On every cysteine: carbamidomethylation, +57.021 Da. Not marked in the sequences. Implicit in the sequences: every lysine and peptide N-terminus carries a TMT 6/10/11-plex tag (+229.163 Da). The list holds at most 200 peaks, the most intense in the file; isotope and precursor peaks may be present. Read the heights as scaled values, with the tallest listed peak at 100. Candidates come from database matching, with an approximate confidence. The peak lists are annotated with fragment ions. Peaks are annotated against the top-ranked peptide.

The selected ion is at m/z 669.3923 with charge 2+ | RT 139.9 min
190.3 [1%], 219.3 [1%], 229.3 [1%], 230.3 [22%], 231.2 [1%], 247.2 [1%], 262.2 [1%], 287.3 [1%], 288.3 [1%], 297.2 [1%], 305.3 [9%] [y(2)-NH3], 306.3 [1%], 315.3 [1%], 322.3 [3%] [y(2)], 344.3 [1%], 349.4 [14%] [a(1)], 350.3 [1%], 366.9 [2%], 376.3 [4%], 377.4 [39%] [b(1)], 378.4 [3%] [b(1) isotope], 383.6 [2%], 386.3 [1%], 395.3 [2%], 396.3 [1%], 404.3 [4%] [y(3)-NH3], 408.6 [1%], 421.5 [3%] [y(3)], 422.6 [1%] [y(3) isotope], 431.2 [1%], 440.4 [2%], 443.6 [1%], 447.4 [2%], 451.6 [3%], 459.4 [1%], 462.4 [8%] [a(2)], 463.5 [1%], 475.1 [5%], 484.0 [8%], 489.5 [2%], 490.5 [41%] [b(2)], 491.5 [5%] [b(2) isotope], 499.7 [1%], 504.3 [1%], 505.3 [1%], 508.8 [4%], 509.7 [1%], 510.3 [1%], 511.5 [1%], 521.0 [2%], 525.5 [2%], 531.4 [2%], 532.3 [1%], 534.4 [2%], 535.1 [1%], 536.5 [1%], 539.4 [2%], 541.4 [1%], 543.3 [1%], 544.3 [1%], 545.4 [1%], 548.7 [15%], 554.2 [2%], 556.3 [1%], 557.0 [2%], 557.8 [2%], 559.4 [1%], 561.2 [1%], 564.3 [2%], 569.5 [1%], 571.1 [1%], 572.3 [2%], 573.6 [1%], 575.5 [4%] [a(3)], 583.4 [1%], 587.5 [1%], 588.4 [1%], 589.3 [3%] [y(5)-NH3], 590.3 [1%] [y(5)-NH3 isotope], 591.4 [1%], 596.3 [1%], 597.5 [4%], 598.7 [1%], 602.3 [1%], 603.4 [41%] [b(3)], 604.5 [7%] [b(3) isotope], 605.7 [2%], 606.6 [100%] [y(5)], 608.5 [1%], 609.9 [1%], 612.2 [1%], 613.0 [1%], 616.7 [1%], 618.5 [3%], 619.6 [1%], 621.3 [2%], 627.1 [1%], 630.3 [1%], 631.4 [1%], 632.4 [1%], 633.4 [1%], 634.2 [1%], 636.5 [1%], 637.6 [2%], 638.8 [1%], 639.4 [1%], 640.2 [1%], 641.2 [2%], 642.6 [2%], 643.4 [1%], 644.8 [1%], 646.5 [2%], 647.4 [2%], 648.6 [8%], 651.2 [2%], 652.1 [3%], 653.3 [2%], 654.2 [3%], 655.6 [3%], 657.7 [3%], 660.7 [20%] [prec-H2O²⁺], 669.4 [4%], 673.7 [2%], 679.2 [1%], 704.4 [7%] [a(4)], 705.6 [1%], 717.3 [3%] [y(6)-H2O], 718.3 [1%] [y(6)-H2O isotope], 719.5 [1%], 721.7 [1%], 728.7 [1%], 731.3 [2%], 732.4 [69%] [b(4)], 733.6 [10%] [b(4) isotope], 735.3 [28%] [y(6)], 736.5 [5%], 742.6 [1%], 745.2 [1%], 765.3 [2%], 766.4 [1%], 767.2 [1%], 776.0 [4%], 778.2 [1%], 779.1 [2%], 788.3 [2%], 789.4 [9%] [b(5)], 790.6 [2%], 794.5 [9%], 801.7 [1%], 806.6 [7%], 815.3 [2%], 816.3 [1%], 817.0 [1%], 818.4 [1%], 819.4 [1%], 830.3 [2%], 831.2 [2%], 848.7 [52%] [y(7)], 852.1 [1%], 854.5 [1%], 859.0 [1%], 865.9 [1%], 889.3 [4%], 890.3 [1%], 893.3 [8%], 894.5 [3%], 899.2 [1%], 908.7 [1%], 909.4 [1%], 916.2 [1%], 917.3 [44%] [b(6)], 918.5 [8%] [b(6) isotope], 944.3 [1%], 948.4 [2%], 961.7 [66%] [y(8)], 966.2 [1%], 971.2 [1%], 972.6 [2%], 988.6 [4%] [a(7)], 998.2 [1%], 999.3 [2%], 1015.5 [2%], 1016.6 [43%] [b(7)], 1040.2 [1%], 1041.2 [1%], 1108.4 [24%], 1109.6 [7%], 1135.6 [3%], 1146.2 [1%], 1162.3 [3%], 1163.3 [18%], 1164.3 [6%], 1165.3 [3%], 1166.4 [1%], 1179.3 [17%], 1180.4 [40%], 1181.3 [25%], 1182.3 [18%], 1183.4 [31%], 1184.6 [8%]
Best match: FLLEGQVFR [99%]
Molecular formula: C61[13C]4H101N14[15N]O15
Monoisotopic mass: 1336.7706 Da
Share of listed intensity explained: 56%
Bonds covered: 7 of 8
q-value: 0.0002
Organism: Homo sapiens
Precursor neutral mass: 1336.770 Da

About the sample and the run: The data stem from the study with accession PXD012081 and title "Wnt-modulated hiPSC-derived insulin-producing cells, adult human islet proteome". The biological source of the sample is Homo sapiens. Sample conditions: run type: fraction series; material: hiPSC-derived pancreatic endocrine cells and adult pancreatic islets (mixed in TMT pool); extract: basic pH reversed-phase peptide fraction. Protease used: trypsin. Acquisition: CID on Orbitrap Fusion. The fragment scans are low resolution (about ±0.5 m/z).